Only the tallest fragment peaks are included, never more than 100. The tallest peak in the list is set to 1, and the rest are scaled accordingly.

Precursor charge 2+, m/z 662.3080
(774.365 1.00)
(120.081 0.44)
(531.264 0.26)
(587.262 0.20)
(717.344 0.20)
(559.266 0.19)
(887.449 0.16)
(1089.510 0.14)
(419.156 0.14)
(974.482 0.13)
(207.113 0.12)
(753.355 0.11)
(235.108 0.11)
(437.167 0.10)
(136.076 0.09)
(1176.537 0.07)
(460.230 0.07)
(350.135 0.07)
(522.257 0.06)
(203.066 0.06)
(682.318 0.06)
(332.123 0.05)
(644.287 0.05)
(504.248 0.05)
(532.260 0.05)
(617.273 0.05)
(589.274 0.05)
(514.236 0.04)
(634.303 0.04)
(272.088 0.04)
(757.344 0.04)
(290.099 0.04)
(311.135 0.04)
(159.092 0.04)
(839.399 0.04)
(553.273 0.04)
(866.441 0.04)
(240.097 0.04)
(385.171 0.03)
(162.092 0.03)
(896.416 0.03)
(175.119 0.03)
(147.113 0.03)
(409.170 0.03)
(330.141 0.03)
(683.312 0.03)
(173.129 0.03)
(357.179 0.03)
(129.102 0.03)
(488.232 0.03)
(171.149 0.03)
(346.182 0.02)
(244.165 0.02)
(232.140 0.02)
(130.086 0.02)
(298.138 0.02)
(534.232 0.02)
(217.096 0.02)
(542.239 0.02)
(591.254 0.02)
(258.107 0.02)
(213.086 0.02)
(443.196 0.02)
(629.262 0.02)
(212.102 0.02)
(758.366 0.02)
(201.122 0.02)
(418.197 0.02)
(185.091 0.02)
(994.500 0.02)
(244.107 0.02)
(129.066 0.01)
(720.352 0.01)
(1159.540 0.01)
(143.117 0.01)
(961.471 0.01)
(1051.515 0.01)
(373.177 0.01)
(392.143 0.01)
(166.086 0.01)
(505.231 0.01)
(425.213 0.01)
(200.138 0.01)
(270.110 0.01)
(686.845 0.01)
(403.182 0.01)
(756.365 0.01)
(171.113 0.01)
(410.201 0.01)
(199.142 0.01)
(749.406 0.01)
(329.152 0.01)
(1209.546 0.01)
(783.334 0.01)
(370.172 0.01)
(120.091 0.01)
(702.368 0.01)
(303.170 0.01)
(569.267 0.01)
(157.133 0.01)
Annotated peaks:
| m/z | ion |
|---|---|
| 175.12 | y(1) +R |
| 232.14 | y(2) +G |
| 346.18 | y(3) +N |
| 460.23 | y(4) +N |
| 531.26 | y(5) +A |
| 717.34 | y(6) +W |
| 774.37 | y(7) +G |
| 887.45 | y(8) +I |
| 974.48 | y(9) +S |
| 1089.51 | y(10) +D |
| 1176.54 | y(11) +S |
| 235.11 | b(2) +FS |
| 350.14 | b(3) +D |
| 437.17 | b(4) +S |
| 443.20 | y(4)-NH3 |
| 514.24 | y(5)-NH3 |
| 757.34 | y(7)-NH3 |
| 217.10 | b(2)-H2O |
| 332.12 | b(3)-H2O |
| 419.16 | b(4)-H2O |
| 207.11 | a(2) |
| 409.17 | a(4) |
| 143.12 | int IG-CO |
| 171.11 | int IG |
| 173.13 | int SI-CO |
| 201.12 | int SI |
| 203.07 | int SD |
| 244.11 | int GW |
| 272.09 | int SDS-H2O |
| 290.10 | int SDS |
| 403.18 | int SDSI |
| 120.08 | imm F |
| 159.09 | imm W |
Rank 1: FSDSIGWANNGR 99%
Mods: none; Monoisotopic mass: 1322.6004 Da; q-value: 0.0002; Measured neutral mass: 1322.601 Da; Order taken from the database: none

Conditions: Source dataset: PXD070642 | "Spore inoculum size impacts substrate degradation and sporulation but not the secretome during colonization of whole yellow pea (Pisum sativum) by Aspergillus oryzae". Species in the dataset: Lathyrus oleraceus and Aspergillus oryzae RIB40. Experimental condition: material: aqueous extract of colonized pea; time: 7 days; medium: whole yellow pea (solid-state fermentation). The proteins were cleaved with trypsin. The peptides were measured on Orbitrap Exploris 480.